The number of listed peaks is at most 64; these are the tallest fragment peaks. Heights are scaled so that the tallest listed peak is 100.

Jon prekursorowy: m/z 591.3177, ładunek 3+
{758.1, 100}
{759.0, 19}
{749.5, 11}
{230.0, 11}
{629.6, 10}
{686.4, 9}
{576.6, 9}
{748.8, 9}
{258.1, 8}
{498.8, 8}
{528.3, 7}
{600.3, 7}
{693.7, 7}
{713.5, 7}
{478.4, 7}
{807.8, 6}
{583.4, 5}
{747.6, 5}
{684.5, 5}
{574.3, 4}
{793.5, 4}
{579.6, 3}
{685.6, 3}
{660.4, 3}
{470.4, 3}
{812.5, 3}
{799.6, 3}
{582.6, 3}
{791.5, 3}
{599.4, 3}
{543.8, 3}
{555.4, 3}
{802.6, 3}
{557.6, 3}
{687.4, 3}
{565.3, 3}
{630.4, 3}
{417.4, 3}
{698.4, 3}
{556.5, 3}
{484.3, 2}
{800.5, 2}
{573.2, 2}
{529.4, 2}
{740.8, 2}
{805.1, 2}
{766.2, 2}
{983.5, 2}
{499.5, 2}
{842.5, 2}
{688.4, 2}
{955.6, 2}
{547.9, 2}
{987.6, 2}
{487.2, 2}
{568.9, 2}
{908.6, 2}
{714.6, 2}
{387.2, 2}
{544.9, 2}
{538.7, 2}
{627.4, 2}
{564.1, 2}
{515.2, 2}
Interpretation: (+57.02)-TVEQPFTILSAPHFK
Est. probability: 0.85
Runners-up: none of these - 0.15
Molecular formula: C83H126N20O23
Error: +0.5 ppm
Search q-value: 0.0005
Protein: Phosphoenolpyruvate carboxykinase (ATP) (pckA, P54418)
Location: 148-162
Protein's organism: Bacillus subtilis
Neutral mass: 1770.931 Da
Order not fixed by the main ion series: T1-V2, E3-Q4, P5-L9, P12-K15
Marked peaks: 528.3 is y_4, 599.4 is y_5, 686.4 is y_6, 629.6 is y_11 2+, 758.1 is y_13 2+, 258.1 is b_2, 515.2 is b_4, 748.8 is y_13-H2O 2+, 230.0 is a_2, 529.4 is y_4 13C, 687.4 is y_6 13C

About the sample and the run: The origin of the sample is Bacillus subtilis subsp. subtilis str. 168. The sample: strain: 168 trp+; material: cells; extract: trypsin digest; method: LTQ Orbitrap Elite, CID. Enzyme: trypsin. Tandem mass spectra were obtained by CID. Fragment tolerance: 0.5 m/z.